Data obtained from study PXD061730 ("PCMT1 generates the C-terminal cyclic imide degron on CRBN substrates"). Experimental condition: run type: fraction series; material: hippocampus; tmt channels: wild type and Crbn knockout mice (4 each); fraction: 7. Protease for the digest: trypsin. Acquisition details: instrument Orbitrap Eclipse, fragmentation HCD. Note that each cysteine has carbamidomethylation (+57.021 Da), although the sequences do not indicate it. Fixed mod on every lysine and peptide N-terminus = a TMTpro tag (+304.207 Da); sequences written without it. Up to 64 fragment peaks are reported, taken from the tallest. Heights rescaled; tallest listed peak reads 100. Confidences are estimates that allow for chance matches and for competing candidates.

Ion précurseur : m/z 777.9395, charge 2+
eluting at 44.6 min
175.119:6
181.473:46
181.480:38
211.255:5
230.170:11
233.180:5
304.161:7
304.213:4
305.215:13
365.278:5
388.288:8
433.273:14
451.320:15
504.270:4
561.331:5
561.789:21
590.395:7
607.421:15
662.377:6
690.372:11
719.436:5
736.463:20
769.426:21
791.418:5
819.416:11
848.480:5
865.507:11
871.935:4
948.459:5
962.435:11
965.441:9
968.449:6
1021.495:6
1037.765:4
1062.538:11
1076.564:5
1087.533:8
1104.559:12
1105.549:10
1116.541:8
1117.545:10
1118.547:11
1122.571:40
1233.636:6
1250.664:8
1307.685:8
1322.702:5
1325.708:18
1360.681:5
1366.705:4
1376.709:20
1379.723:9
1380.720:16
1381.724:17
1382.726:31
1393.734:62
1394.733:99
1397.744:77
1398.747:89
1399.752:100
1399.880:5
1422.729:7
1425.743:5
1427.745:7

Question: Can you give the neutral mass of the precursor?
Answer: 1553.864 Da, calculated as (m/z − 1.00728) × 2.

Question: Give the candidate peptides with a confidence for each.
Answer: {"QQEEERK": 0.99}

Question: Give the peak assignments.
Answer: 305.215 is whole tag | 433.273 is b(1) | 451.320 is y(1) | 561.331 is b(2) | 590.395 is y(2)-NH3 | 607.421 is y(2) | 662.377 is a(3) | 690.372 is b(3) | 719.436 is y(3)-NH3 | 736.463 is y(3) | 769.426 is precursor-NH3²⁺ | 791.418 is a(4) | 819.416 is b(4) | 848.480 is y(4)-NH3 | 865.507 is y(4) | 948.459 is b(5) | 1076.564 is a(6) | 1087.533 is b(6)-NH3 | 1104.559 is b(6)

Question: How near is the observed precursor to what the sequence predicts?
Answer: Compared with the calculated m/z (777.9402), the error amounts to -0.9 ppm.

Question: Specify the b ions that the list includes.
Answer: b1, b2, b3, b4, b5 and b6.

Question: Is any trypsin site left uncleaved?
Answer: After R6; 1 in total.